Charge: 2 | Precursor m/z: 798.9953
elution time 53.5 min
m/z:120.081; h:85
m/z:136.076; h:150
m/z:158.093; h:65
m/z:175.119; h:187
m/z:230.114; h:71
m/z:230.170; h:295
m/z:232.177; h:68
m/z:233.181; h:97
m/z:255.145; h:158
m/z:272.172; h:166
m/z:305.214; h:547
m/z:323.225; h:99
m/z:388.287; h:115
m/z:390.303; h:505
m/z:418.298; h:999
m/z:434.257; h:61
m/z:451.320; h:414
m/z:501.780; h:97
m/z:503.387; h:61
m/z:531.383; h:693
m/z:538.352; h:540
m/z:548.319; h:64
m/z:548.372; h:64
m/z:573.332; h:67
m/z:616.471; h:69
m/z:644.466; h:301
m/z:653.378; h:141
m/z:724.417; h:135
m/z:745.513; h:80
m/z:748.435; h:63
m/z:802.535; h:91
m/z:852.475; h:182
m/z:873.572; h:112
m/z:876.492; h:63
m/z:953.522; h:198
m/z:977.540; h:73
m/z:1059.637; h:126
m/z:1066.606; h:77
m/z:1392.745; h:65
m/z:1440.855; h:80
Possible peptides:
* [TMTpro]-ILITGAADSK[TMTpro] (99%)
Chemical formula: C59[13C]14H127N13[15N]4O21
Matched intensity: 71%
Source protein: WD and tetratricopeptide repeats protein 1 (Wdtc1, A6ISW4)
Residues: 106-115
Species: Rattus norvegicus
Precursor neutral mass: 1595.976 Da
Annotated peaks:
m/z:120.081; h:85; label:unassigned
m/z:136.076; h:150; label:unassigned
m/z:158.093; h:65; label:unassigned
m/z:175.119; h:187; label:unassigned
m/z:230.114; h:71; label:int TGA
m/z:230.170; h:295; label:unassigned
m/z:232.177; h:68; label:unassigned
m/z:233.181; h:97; label:unassigned
m/z:255.145; h:158; label:unassigned
m/z:272.172; h:166; label:unassigned
m/z:305.214; h:547; label:whole tag
m/z:323.225; h:99; label:unassigned
m/z:388.287; h:115; label:unassigned
m/z:390.303; h:505; label:a1
m/z:418.298; h:999; label:b1
m/z:434.257; h:61; label:unassigned
m/z:451.320; h:414; label:y1
m/z:501.780; h:97; label:unassigned
m/z:503.387; h:61; label:a2
m/z:531.383; h:693; label:b2
m/z:538.352; h:540; label:y2
m/z:548.319; h:64; label:unassigned
m/z:548.372; h:64; label:unassigned
m/z:573.332; h:67; label:unassigned
m/z:616.471; h:69; label:a3
m/z:644.466; h:301; label:b3
m/z:653.378; h:141; label:y3
m/z:724.417; h:135; label:y4
m/z:745.513; h:80; label:b4
m/z:748.435; h:63; label:unassigned
m/z:802.535; h:91; label:b5
m/z:852.475; h:182; label:y6
m/z:873.572; h:112; label:b6
m/z:876.492; h:63; label:unassigned
m/z:953.522; h:198; label:y7
m/z:977.540; h:73; label:unassigned
m/z:1059.637; h:126; label:b8
m/z:1066.606; h:77; label:y8
m/z:1392.745; h:65; label:unassigned
m/z:1440.855; h:80; label:unassigned

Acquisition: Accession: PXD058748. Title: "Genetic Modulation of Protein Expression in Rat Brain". Taxon: Rattus norvegicus. Sample conditions: material: whole brain. Protease used: trypsin. Fragmentation: HCD; instrument: Orbitrap Fusion.